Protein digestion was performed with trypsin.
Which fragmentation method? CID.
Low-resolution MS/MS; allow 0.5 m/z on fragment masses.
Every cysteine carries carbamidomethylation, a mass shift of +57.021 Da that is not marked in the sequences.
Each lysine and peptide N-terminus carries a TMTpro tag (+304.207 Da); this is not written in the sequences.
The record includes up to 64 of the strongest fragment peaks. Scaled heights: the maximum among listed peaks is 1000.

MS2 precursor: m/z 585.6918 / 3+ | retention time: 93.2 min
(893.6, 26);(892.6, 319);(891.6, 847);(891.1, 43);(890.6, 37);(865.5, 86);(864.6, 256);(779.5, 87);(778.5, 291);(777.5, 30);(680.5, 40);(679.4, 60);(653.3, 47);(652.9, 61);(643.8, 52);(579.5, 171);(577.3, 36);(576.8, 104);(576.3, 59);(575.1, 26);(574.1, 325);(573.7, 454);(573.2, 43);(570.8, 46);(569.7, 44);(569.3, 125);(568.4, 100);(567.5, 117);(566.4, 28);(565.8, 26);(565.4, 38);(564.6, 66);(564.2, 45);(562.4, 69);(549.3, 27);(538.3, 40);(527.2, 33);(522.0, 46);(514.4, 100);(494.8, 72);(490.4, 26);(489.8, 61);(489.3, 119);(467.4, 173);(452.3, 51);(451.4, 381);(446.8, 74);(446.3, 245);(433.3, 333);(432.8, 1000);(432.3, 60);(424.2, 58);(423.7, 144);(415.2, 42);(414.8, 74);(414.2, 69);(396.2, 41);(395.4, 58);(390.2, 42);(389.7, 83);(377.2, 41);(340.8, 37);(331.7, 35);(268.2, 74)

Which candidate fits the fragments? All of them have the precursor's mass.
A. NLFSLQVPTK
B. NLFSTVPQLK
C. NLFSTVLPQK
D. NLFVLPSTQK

D
b and y ions matched to peaks: 3 for A, 5 for B, 5 for C and 10 for D.

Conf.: 99%
Annotated peaks: {"451.4": "y(1)", "579.5": "y(2)", "864.6": "y(5)", "432.8": "y(5)^2", "489.3": "y(6)^2", "679.4": "b(3)", "778.5": "b(4)", "891.6": "b(5)", "446.3": "b(5)^2", "494.8": "b(6)^2", "652.9": "b(9)^2", "562.4": "y(2)-NH3", "514.4": "b(2)-H2O", "452.3": "y(1) isotope", "779.5": "b(4) isotope", "865.5": "y(5) isotope", "892.6": "b(5) isotope"}